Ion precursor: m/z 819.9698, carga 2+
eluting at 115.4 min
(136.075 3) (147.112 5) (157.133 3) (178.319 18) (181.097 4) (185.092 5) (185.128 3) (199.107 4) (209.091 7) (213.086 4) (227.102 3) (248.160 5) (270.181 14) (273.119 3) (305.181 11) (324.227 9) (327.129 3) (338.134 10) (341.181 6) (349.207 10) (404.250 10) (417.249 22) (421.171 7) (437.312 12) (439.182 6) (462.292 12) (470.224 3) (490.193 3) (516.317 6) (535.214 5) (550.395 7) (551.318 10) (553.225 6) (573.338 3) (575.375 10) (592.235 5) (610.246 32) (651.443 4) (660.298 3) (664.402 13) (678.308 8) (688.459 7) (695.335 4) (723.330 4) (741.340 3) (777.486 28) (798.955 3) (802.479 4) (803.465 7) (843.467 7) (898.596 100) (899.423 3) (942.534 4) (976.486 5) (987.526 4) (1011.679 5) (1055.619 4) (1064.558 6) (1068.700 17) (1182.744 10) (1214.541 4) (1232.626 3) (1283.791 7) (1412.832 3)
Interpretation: EPETNGIPIIIITTK (confidence 99%)
Modified residues: none
Molecular formula: C74H127N17O24
Theoretical neutral mass: 1637.9240 Da
Precursor mass error: +0.6 ppm
Intensity explained: 55%
Bonds covered: 12 of 14
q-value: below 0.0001
Neutral mass: 1637.925 Da
Identified fragments:
y1: 147.112
y2: 248.160
y3: 349.207
y4: 462.292
y5: 575.375
y6: 688.459
y8: 898.596
y9: 1011.679
y10: 1068.700
y11: 1182.744
y12: 1283.791
y13: 1412.832
b2: 227.102
b7: 741.340
b10: 1064.558
b2-H2O: 209.091
b3-H2O: 338.134
b4-H2O: 439.182
b5-H2O: 553.225
b6-H2O: 610.246
b7-H2O: 723.330
a2: 199.107
TNG internal: 273.119
IPI internal: 324.227
IPII internal: 437.312
PIIII internal: 550.395
PIIIIT internal: 651.443

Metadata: Sample details: organism: Homo sapiens; method: Orbitrap Fusion Lumos, trypsin digest, EThcD. The peptides come from proteins digested with trypsin. Note that fragmentation was by HCD.